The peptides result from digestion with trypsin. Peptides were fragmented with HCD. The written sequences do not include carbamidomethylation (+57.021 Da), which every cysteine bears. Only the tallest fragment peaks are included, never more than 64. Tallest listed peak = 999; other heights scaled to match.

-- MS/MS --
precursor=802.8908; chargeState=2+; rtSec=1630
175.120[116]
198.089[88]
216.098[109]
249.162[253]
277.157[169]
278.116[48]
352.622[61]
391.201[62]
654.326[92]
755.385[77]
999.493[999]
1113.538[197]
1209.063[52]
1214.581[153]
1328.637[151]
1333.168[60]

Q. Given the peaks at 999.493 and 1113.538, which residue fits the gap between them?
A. The separation is 114.045, consistent with asparagine (N) at residue mass 114.043.

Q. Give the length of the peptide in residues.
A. 13 residues long.

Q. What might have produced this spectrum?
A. IYNTNPFTQTYSR
Estimated confidence: near certain
Other possibilities: none in contention

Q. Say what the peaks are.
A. y1 = 175.12, y5 = 654.33, y8 = 999.49, y9 = 1113.54, y10 = 1214.58, y11 = 1328.64, b2 = 277.16, b3 = 391.20, a2 = 249.16, int. NT-H2O = 198.09, int. NT = 216.10, int. YN = 278.12

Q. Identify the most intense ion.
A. The peak at m/z 999.493 comes from y8, that is, the last 8 residues (PFTQTYSR), charge 1+.

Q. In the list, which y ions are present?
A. y1, y5, y8, y9, y10 and y11.